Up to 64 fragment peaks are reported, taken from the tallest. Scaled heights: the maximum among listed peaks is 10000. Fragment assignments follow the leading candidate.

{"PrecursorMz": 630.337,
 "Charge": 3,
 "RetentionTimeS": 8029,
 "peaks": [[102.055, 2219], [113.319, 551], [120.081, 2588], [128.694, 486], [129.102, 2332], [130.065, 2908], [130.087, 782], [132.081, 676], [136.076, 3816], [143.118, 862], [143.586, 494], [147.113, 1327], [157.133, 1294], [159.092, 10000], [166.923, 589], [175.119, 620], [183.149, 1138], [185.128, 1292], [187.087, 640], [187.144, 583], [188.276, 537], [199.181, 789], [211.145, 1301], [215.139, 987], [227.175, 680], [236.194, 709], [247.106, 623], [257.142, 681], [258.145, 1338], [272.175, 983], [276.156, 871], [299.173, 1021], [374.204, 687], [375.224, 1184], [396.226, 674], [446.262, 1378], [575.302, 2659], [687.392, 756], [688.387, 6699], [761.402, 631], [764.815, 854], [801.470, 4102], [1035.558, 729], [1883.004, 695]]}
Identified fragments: 102.055 Imm-E | 129.102 y1-H2O | 130.087 y1-NH3 | 136.076 Imm-Y | 147.113 y1 | 157.133 a2 | 159.092 Imm-W | 183.149 PL-CO internal | 185.128 b2 | 199.181 IL-CO internal | 211.145 PL internal | 227.175 IL internal | 258.145 y2-H2O | 276.156 y2 | 299.173 b3 | 374.204 PLY internal | 375.224 y3 | 396.226 b4 | 446.262 y4 | 575.302 y5 | 688.387 y6 | 801.470 y7
Match: LANPLYTEWILEAVQ[Deamidated]K, probability 99%
Modified residues: deamidation on Q15 | Elemental formula: C89H137N19O26 | Theoretical neutral mass: 1887.9982 Da | Cleavages seen: 10 of 15 | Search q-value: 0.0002 | Order taken from the database: L1-A2, L5-W9

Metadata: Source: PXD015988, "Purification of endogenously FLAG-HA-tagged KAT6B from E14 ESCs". The sample comes from Mus musculus. Sample conditions: strain: E14 embryonic stem cells; material: nuclear extract; genotype: endogenous N-terminal FLAG-HA-tagged Kat6b; treatment: FLAG affinity purification, bait KAT6B; extract: anti-FLAG pull-down eluate, in-gel trypsin digest. Digestion protease: trypsin. Fragmentation: HCD; instrument: Orbitrap Fusion Lumos.